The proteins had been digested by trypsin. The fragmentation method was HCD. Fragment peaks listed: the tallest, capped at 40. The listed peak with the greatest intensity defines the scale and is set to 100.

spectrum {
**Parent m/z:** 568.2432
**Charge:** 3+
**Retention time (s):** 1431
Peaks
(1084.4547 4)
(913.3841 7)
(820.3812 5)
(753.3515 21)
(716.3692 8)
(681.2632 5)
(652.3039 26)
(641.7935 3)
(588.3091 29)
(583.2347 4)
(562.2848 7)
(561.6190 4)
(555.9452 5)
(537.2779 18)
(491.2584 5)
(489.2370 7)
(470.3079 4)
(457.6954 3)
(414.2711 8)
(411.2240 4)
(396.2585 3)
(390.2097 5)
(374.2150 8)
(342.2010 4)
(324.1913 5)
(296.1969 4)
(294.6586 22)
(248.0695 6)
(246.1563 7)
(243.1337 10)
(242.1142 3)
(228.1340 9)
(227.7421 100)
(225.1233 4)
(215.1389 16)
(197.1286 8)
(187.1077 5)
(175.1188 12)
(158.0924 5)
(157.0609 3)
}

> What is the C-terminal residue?
R, that is, arginine.

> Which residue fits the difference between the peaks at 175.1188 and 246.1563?
Measured gap 71.0375 versus residue mass 71.0371: a match to alanine (A).

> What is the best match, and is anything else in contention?
ELVSC(+57.02)SNC(+57.02)TDYQAR, confident

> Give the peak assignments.
y1-NH3 = 158.09 | y1 = 175.12 | a2 = 215.14 | b2-H2O = 225.12 | b2 = 243.13 | y2 = 246.16 | b3-H2O = 324.19 | b3 = 342.20 | y3 = 374.22 | b4-H2O = 411.22 | y4 = 537.28 | y5 = 652.30 | y11 2+ = 681.26 | y6 = 753.35 | y7 = 913.38